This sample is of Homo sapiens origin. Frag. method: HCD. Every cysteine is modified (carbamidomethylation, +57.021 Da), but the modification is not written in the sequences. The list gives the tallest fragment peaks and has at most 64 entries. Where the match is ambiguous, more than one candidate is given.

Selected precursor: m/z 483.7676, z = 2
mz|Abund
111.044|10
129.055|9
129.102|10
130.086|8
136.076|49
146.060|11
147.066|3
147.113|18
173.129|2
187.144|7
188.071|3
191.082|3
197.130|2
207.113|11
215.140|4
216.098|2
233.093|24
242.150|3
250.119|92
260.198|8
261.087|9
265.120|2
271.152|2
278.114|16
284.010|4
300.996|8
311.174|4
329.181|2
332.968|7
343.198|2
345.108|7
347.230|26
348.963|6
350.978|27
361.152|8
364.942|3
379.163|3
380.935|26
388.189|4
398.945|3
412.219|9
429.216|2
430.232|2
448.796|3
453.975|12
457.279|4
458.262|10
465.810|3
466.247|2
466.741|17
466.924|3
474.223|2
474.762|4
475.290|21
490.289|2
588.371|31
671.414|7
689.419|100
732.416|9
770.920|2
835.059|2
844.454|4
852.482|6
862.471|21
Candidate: NYTIQSLK
Chance of being right: 0.99
Mods: none
Chemical formula: C43H71N11O14
Theoretical neutral mass: 965.5182 Da
Organism: Homo sapiens
Measured neutral mass: 965.521 Da
Labelled peaks: 129.102 is y1-H2O, 130.086 is y1-NH3, 136.076 is imm Y, 147.113 is y1, 187.144 is int TI-CO, 197.130 is int TI-H2O, 215.140 is int TI, 216.098 is int QS, 242.150 is int IQ, 250.119 is a2, 260.198 is y2, 261.087 is b2-NH3, 265.120 is int YT, 278.114 is b2, 311.174 is int IQS-H2O, 329.181 is int IQS, 343.198 is int TIQ, 347.230 is y3, 361.152 is b3-H2O, 379.163 is b3, 430.232 is int TIQS, 457.279 is y4-H2O, 458.262 is y4-NH3, 474.762 is p-H2O^2+, 475.290 is y4, 588.371 is y5, 671.414 is y6-H2O, 689.419 is y6, 852.482 is y7